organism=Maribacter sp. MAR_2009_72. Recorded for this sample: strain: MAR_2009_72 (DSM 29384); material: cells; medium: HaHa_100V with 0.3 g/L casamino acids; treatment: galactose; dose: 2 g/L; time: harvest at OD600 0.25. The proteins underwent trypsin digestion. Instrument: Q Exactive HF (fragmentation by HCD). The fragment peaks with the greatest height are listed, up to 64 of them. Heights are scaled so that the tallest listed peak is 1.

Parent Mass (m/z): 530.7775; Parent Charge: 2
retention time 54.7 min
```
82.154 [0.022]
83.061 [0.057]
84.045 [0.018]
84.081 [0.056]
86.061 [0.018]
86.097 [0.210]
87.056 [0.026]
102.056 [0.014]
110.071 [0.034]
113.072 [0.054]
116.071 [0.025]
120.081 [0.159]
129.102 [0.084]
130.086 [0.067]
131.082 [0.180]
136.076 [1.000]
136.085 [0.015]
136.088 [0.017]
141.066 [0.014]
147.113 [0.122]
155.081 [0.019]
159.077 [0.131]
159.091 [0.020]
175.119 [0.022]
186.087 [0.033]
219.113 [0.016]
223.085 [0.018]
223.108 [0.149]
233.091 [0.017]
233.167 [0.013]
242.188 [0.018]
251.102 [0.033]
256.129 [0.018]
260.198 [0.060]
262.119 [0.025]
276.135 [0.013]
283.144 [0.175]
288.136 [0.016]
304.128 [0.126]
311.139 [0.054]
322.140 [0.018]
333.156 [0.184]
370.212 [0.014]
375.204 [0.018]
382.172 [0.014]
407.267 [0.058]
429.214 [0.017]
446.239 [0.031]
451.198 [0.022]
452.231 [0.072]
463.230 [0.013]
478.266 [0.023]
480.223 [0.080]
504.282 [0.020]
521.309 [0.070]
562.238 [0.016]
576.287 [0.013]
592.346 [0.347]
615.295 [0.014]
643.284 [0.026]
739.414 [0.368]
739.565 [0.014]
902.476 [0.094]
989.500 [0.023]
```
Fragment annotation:
mz,ion
147.113,y1
260.198,y2
407.267,y3
521.309,y4
592.346,y5
739.414,y6
370.212,y6^2
902.476,y7
989.500,y8
159.077,b2
322.140,b3
129.102,y1-H2O
130.086,y1-NH3
242.188,y2-H2O
504.282,y4-NH3
141.066,b2-H2O
304.128,b3-H2O
451.198,b4-H2O
131.082,a2
186.087,int(AN)
219.113,int(FA)
223.108,int(SY-CO)
233.091,int(SY-H2O)
251.102,int(SY)
262.119,int(NF)
283.144,int(YF-CO)
311.139,int(YF)
333.156,int(FAN)
375.204,int(NFI)
446.239,int(ANFI)
480.223,int(FANF)
84.081,immonium K-NH3
86.097,immonium L/I
87.056,immonium N
120.081,immonium F
136.076,immonium Y
Best match: ASYFANFIK, probability 99%
Mods: none
Molecular formula: C52H73N11O13
Calculated monoisotopic mass: 1059.5389 Da
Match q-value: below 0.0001